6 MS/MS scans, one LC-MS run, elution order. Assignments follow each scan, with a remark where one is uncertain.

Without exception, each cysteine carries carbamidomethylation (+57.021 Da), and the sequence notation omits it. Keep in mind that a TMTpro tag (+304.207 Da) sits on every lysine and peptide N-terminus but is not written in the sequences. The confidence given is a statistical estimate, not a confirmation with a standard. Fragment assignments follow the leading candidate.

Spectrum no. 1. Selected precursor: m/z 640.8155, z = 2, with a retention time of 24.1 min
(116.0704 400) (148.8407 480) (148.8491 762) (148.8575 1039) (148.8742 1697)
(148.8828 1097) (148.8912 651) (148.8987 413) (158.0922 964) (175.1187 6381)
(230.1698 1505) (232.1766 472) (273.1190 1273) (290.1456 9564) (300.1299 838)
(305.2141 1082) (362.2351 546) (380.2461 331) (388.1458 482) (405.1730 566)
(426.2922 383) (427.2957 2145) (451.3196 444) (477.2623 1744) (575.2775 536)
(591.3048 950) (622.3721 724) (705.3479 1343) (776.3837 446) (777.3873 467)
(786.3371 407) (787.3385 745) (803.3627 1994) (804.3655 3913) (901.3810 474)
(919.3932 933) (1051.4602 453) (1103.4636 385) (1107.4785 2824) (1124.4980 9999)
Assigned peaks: no assignments
Call: unknown
Precursor neutral mass: 1279.616 Da
Several fragments fit a peptide of similar m/z: GDNNAVDDR (2+), giving y1 175.1187, y2 290.1456, y3 405.1730, b2 477.2623, y5 575.2775, b3 591.3048, b4 705.3479, b5 776.3837, y7 803.3627

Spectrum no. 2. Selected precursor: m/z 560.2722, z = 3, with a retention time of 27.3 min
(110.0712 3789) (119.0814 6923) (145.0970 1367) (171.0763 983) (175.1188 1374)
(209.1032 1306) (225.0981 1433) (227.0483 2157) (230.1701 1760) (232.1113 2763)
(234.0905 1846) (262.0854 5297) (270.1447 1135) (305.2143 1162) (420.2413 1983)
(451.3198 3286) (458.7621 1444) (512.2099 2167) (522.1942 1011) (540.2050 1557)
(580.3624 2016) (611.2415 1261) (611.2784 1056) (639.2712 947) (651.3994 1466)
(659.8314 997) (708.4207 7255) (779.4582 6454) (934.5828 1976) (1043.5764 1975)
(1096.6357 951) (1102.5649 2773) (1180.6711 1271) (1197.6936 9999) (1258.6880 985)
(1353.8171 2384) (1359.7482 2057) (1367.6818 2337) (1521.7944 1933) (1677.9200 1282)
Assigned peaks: no assignments
Call: unassigned
Precursor neutral mass: 1677.795 Da

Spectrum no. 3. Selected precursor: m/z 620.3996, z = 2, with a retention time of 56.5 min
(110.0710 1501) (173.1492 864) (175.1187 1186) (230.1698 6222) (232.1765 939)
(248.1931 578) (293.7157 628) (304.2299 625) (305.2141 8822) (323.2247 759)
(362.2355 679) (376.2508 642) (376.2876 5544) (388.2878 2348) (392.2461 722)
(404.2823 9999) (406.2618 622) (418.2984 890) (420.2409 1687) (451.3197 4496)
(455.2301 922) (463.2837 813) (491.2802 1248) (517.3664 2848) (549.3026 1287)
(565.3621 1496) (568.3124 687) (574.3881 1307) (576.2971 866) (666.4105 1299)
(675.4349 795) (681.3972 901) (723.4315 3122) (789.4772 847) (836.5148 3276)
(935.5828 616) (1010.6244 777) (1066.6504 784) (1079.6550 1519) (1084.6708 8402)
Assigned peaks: no assignments
Call: unassigned
Precursor neutral mass: 1238.785 Da

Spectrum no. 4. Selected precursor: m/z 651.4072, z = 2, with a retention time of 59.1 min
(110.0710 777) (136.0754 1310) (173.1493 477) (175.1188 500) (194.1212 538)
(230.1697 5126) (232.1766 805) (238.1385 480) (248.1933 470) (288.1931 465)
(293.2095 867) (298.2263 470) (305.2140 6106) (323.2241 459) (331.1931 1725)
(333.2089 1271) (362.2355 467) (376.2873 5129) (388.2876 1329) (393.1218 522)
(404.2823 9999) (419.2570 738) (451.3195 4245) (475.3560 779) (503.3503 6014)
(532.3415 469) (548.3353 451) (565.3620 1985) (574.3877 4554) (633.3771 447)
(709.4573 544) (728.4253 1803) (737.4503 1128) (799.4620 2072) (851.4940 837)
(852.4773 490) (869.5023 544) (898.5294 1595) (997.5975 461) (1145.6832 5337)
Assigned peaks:
ion	m/z
y1	451.3195
b1	362.2355
b2	419.2570
b3	532.3415
b6	851.4940
whole tag	305.2140
Call: GGLTAFK - about even, 55%
Precursor neutral mass: 1300.800 Da

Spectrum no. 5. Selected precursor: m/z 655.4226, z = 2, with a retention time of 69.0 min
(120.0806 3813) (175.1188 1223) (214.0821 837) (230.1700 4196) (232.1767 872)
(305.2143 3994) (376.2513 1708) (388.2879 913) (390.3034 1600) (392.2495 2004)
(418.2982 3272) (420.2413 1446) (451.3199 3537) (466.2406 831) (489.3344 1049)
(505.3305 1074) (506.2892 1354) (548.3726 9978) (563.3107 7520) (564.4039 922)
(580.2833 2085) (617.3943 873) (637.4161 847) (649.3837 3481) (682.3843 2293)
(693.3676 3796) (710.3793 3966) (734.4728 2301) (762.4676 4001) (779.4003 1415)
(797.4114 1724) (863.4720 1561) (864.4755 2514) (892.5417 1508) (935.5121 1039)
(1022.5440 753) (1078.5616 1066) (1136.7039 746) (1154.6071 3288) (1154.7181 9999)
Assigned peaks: no assignments
Call: no reliable match
Precursor neutral mass: 1308.831 Da

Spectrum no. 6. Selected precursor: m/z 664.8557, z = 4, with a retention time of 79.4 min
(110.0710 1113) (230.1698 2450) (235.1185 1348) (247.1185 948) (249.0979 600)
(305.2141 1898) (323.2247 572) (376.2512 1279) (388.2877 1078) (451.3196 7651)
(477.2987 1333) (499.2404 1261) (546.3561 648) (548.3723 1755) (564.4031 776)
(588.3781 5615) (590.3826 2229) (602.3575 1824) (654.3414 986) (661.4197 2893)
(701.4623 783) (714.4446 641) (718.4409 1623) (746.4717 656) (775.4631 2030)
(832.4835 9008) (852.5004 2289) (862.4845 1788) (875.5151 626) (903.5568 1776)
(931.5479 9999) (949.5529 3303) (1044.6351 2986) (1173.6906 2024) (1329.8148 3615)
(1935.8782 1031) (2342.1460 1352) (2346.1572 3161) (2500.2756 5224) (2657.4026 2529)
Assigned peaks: no assignments
Call: unassigned
Precursor neutral mass: 2655.394 Da

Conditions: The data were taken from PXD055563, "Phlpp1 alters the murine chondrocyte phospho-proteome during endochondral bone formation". The material is from Mus musculus. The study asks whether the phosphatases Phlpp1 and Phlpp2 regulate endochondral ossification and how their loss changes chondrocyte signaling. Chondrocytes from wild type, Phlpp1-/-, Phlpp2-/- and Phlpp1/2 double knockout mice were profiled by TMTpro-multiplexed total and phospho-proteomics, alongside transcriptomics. The digest was prepared with trypsin. Spectrometer: Orbitrap Fusion Lumos.